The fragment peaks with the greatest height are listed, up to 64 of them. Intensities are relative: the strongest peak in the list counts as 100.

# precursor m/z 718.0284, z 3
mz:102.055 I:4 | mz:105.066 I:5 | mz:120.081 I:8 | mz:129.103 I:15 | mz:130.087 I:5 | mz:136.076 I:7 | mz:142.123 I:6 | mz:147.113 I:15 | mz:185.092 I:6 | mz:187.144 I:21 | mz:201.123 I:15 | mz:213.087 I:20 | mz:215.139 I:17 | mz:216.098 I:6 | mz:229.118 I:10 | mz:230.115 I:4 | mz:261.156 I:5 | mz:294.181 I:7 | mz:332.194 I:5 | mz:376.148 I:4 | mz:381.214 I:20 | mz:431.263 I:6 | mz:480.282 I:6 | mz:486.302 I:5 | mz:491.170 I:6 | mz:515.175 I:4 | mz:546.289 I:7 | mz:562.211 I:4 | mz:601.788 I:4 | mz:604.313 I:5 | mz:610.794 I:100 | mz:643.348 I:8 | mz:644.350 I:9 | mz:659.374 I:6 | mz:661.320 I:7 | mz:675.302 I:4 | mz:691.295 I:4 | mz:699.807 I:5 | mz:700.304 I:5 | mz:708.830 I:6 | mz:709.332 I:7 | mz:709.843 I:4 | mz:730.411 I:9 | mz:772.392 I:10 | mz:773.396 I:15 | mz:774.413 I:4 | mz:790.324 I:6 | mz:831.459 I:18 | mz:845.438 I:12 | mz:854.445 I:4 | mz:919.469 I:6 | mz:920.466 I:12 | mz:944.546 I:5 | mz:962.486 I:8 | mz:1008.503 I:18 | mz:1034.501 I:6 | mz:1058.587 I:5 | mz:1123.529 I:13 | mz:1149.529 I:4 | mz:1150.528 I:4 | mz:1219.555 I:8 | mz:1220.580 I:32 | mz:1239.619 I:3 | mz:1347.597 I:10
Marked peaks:
mz,ion
147.11,y1
486.30,y4
1239.62,y10
854.45,y15^2
962.49,y17^2
229.12,b2
129.10,y1-18
130.09,y1-17
845.44,y15-18^2
201.12,a2
102.06,E immonium
Best hit: VESEGGLIQTWNSQHPELK
Conf.: 0.90
Modifications: none; Theoretical neutral mass: 2151.0596 Da; Precursor error: +1.7 ppm; Share of listed intensity explained: 15%; Backbone bonds with an ion: 5 of 18; Measured neutral mass: 2151.063 Da; Order not fixed by the main ion series: V1-E2, S3-E4, G5-Q9, T10-H15, P16-L18
Likely co-fragmented peptide: LTPDYDALDVANK (2+, m/z 717.86): b2 215.14, y2 261.16, y3 332.19, y4 431.26, y5 546.29, y6 659.37, y7 730.41, y9 1008.50, y10 1123.53, y11 1220.58

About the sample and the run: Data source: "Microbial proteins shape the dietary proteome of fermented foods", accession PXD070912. Recorded for this sample: material: tempeh; extract: SDS lysate, S-Trap tryptic peptides. Proteins were subjected to digestion with trypsin. Acquisition: HCD on Orbitrap Exploris 480.